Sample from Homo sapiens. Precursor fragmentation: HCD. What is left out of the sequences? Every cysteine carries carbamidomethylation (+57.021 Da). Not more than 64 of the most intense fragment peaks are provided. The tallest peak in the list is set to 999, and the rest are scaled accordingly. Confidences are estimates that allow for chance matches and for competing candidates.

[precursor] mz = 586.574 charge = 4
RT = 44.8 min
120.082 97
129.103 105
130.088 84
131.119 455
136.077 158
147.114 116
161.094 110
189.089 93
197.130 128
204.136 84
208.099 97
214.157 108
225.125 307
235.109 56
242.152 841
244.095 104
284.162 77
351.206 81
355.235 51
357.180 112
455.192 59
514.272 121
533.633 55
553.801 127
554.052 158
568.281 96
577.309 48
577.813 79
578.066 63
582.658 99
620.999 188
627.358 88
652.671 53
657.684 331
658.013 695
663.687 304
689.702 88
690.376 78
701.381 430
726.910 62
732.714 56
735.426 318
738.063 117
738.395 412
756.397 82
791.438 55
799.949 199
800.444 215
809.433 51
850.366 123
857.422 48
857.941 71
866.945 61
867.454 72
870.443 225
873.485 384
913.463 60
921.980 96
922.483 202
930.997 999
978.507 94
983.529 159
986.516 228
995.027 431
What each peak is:
y1 +K 147.114
y12^2 735.426
y13^2 +E 799.949
y13^3 533.633
y14^2 +F 873.485
y14^3 582.658
y15^2 +D 930.997
y15^3 620.999
y16^2 +Q 995.027
y16^3 663.687
y17^3 +I 701.381
b2 +LQ 242.152
b3 +I 355.235
y1-H2O 129.103
y1-NH3 130.088
y12-NH3^2 726.910
y13-NH3^2 791.438
y15-NH3^2 922.483
y16-NH3^2 986.516
b2-NH3 225.125
a2 214.157
int QD 244.095
int IQD 357.180
imm F 120.082
imm Y 136.077
y13^2 M+1 800.444
Peptide matches:
#1 LQIQDFEGLQNRPRPQYLK (high)
Modifications: none; Monoisotopic mass: 2342.2495 Da; Bond coverage: 7 of 18; Measured neutral mass: 2342.267 Da; Order not fixed by the main ion series: L1-Q2, G8-L18